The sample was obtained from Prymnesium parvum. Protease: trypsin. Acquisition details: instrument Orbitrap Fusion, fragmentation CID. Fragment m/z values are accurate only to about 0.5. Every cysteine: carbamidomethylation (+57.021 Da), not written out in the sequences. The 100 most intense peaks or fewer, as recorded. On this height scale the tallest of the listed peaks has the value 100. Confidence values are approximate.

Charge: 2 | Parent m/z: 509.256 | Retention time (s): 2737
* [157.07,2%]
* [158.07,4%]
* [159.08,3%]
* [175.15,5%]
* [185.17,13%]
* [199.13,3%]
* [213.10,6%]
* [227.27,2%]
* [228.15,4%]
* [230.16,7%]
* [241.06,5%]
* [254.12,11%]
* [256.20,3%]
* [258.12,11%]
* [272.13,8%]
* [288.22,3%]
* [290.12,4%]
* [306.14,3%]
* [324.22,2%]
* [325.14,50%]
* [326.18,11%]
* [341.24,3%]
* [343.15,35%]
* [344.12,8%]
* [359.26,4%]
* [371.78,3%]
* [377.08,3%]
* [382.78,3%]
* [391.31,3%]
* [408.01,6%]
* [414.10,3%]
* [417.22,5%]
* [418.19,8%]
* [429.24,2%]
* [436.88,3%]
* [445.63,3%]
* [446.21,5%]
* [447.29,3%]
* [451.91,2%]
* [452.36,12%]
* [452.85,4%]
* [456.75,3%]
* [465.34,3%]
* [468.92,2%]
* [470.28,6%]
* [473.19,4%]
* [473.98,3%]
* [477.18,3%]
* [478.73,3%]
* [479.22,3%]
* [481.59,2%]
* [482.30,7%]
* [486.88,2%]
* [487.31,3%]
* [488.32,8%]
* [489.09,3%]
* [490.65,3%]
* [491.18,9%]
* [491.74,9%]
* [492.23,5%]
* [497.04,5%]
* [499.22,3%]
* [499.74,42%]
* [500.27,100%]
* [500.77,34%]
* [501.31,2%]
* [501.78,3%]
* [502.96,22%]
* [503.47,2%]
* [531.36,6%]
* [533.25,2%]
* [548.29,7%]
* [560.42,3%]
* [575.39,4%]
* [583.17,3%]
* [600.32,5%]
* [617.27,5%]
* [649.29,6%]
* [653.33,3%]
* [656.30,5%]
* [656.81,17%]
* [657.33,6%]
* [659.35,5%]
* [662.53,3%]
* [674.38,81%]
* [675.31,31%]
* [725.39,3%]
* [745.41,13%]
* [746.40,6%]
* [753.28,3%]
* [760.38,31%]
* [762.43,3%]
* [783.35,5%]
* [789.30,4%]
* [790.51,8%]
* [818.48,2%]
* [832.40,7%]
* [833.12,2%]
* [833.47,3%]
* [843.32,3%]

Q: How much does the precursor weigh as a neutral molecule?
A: 1016.497 Da, the result of (m/z minus 1.00728) times 2.

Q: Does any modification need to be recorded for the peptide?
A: No, there is none to report.

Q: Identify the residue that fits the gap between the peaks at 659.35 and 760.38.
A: It works out to 101.03, which fits threonine (T) (residue mass 101.05).

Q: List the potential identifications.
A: WATQLQDR
Assignment confidence: 99%

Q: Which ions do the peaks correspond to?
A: 500.27 [parent-18(2+)], 760.38 [y6], 258.12 [b2], 418.19 [y3], 230.16 [a2], 531.36 [y4], 175.15 [y1], 600.32 [b5], 659.35 [y5], 290.12 [y2], 359.26 [b3], 341.24 [b3-18], 487.31 [b4], 843.32 [b7]

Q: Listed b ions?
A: b2, b3, b4, b5 and b7.

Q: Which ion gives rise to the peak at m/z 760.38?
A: m/z 760.38: y6, the last 6 residues (TQLQDR), charge 1+.

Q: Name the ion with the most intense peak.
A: m/z 500.27 is labelled parent-18(2+), which refers to the whole peptide after loss of water.